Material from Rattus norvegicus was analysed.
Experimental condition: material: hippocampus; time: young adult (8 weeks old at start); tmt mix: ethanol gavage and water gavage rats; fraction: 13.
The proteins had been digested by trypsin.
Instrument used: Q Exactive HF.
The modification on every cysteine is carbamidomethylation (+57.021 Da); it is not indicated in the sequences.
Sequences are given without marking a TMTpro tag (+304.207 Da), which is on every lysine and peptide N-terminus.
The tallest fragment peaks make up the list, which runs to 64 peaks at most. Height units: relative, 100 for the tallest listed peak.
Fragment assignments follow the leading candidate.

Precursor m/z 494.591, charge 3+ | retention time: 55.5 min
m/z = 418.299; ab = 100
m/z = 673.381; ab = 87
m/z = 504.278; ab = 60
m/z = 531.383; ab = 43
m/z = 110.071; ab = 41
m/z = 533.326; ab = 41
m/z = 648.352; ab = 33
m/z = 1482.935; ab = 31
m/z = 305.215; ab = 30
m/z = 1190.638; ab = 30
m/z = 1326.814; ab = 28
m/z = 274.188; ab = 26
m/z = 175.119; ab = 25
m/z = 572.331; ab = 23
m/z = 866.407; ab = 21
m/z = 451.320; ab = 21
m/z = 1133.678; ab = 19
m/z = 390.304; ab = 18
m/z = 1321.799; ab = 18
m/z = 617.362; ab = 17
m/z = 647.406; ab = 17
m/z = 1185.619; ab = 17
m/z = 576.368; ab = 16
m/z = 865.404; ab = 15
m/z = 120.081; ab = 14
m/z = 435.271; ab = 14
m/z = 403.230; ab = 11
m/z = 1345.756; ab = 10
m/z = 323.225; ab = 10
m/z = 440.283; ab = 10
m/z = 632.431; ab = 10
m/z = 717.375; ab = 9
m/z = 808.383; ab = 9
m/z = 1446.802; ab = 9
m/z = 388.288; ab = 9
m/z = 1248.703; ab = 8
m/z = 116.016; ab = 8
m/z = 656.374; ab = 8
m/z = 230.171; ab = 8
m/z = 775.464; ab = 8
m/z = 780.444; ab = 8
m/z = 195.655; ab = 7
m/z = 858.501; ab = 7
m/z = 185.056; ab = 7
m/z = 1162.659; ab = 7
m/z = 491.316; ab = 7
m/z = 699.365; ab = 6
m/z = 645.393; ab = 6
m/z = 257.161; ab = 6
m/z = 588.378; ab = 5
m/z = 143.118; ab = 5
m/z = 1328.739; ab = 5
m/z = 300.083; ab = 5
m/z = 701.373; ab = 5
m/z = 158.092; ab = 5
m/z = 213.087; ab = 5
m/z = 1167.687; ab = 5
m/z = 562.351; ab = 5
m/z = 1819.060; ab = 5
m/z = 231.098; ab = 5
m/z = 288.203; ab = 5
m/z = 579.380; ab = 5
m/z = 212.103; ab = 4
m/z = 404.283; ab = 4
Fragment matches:
mz,ion
158.092,y1-NH3
175.119,y1
257.161,y2-NH3
274.188,y2
305.215,tag ion
390.304,a1
403.230,y3
418.299,b1
504.278,y4
533.326,b2
617.362,y5
648.352,b3
656.374,y6-H2O
808.383,b4
865.404,b5
Putative IDs:
#1 LDDCGLTEVR (confidence 0.99)
Elemental formula: C55[13C]7H105N15[15N]2O22S
Bonds covered: 9 of 9
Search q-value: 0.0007
From protein: Ribonuclease inhibitor (Rnh1, P29315)
Organism: Rattus norvegicus
Measured neutral mass: 1480.751 Da
Residues whose order the peaks leave open: none